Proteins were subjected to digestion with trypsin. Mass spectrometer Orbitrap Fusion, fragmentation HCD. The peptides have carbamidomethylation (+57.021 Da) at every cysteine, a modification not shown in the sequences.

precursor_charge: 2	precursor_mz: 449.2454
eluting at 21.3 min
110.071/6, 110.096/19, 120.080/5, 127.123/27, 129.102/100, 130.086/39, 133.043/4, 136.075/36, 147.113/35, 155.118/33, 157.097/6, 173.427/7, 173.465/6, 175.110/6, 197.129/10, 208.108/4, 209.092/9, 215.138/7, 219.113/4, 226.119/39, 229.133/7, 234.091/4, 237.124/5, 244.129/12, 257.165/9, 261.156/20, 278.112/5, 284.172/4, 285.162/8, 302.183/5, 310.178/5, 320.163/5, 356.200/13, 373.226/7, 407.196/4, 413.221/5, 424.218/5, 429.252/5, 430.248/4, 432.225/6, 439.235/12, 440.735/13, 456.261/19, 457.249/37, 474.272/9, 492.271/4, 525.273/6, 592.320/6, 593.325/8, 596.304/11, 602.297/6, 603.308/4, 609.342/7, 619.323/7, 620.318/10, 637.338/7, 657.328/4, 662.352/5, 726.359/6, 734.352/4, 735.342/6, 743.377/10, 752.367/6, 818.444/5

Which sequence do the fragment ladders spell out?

The precursor at m/z 449.2454 with charge 2+ has a neutral mass of 896.476 Da.

y series, reading in from the C-terminus, initial value water plus a proton (19.018):
y1 147.113: +128.095 = K
y2 261.156: +114.043 = N
y3 424.218: +163.062 = Y
y4 525.273: +101.055 = T
y5 596.304: +71.031 = A
y6 743.377: +147.073 = F
Intact peptide (MH+) less the final y ion: 154.11 = K with the terminal +26.02

b series, reading in from the N-terminus, initial value a proton (1.007):
b1 155.118: +154.111 = K with the terminal +26.02
b2 302.183: +147.065 = F
b3 373.226: +71.043 = A
b4 474.272: +101.046 = T
b5 637.338: +163.066 = Y
From: last b ion; to: whole peptide (MH+ - H2O); difference: 242.13 = perhaps E + L/I, or K + N (order unknown)

The peptide assignment is [+26.0157]-KFATYNK, for which the calculated mass is 896.476 Da.

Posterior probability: 90%
Peak annotations: Imm-F at 120.080, a1 at 127.123, y1-18 at 129.102, y1-17 at 130.086, Imm-Y at 136.075, y1 at 147.113, b1 at 155.118, FA internal at 219.113, y2-17 at 244.129, y2 at 261.156, YN internal at 278.112, b2-18 at 284.172, b2-17 at 285.162, b2 at 302.183, FAT internal at 320.163, b3-17 at 356.200, b3 at 373.226, y3-17 at 407.196, y3 at 424.218, p-17^2+ at 440.735, b4-18 at 456.261, b4-17 at 457.249, b4 at 474.272, y4 at 525.273, y5 at 596.304, a5 at 609.342, b5-18 at 619.323, b5-17 at 620.318, b5 at 637.338, y6-17 at 726.359, b6-17 at 734.352, y6 at 743.377